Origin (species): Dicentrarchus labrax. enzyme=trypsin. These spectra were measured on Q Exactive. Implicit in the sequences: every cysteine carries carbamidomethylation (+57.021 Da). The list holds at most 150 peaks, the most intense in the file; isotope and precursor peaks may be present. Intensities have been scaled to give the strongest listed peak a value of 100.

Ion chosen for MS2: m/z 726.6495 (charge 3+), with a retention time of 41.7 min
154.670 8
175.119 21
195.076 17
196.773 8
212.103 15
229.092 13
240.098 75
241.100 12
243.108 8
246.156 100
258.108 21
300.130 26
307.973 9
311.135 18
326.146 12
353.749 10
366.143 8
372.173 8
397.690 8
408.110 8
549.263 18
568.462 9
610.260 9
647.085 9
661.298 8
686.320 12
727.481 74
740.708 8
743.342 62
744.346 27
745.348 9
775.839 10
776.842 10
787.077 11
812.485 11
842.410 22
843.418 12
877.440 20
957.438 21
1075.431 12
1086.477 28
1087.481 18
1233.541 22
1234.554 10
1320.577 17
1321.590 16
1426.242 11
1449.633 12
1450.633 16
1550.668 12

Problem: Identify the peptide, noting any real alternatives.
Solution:
1. EQAGGNATESFEDVGHSTDAR (very strong)

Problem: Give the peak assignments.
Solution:
y2+: 246.156
b2-H2O+: 240.098
y7+: 743.342
y10+: 1086.477
y7+ isotope: 744.346
AGGN internal: 300.130
y8+: 842.410
y11+: 1233.541
y9+: 957.438
b2+: 258.108
y1+: 175.119
y10+ isotope: 1087.481
b3-H2O+: 311.135
y5+: 549.263
y12+: 1320.577
y13+ isotope: 1450.633
y12+ isotope: 1321.590
GGN internal: 229.092
y8+ isotope: 843.418
y6+: 686.320
HST internal: 326.146
b11-NH3+: 1075.431
b2-H2O+ isotope: 241.100
y13+: 1449.633
y14+: 1550.668
y14++: 775.839
y11+ isotope: 1234.554
y7+ 2nd isotope: 745.348
b7-H2O+: 610.260
GNA internal: 243.108
y7++: 372.173

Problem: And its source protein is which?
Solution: Cytochrome b5 (cyb5a, A0A8C4NQ54), residues 55 to 75.

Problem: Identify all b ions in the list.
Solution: b2.

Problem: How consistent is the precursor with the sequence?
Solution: The theoretical m/z is 726.6492, which gives an error of +0.4 ppm.

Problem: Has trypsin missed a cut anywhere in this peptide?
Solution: Missed sites: 0.